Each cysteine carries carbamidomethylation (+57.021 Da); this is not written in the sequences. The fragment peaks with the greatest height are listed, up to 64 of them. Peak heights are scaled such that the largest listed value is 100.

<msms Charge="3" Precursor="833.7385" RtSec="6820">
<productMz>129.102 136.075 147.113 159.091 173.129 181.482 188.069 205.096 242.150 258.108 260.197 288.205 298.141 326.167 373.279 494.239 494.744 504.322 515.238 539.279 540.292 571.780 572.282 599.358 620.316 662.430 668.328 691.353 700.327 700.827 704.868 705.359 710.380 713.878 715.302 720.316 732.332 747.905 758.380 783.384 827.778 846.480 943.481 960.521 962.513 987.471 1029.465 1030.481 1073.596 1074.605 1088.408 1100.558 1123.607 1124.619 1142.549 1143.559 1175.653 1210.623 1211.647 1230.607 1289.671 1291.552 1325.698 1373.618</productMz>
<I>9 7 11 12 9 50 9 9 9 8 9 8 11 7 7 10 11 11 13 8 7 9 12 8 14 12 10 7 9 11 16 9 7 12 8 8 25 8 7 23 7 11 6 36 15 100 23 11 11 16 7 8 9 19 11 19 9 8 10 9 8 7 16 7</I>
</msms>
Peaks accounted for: 205.10 -> y1 | 720.32 -> y5 | 987.47 -> y8 | 494.24 -> y8(2+) | 1100.56 -> y9 | 732.33 -> b6 | 1029.47 -> b9 | 515.24 -> b9(2+) | 1142.55 -> b10 | 571.78 -> b10(2+) | 700.33 -> b12(2+) | 715.30 -> b6-NH3 | 298.14 -> internal PAE | 539.28 -> internal PAELQ | 620.32 -> internal PGLSHQ | 668.33 -> internal PAELQE | 136.08 -> imm. Y | 159.09 -> imm. W | 494.74 -> y8(2+) 13C | 572.28 -> b10(2+) 13C | 700.83 -> b12(2+) 13C
Matches:
* CSENKLPAELQELPGLSHQYW (0.90)
Modifications: only the fixed ones | Theoretical neutral mass: 2498.1900 Da | Precursor mass error: +1.5 ppm | Intensity explained: 40% | Bond coverage: 7 of 20 | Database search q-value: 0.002 | Protein: DNA repair nuclease/redox regulator APEX1 (APEX1, P27695) | Position in protein: 99-119 | Protein's organism: Homo sapiens | Neutral mass: 2498.194 Da | Residues the ladder does not order: C1-L6, P7-E9, Q11-E12, P14-L16, S17-Y20

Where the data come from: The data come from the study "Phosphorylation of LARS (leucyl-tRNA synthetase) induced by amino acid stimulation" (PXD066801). Sample origin: Homo sapiens. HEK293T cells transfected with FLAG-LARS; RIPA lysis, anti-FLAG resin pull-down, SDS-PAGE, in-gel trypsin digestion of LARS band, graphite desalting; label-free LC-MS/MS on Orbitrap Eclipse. The digesting enzyme was trypsin. Which instrument? Orbitrap Eclipse.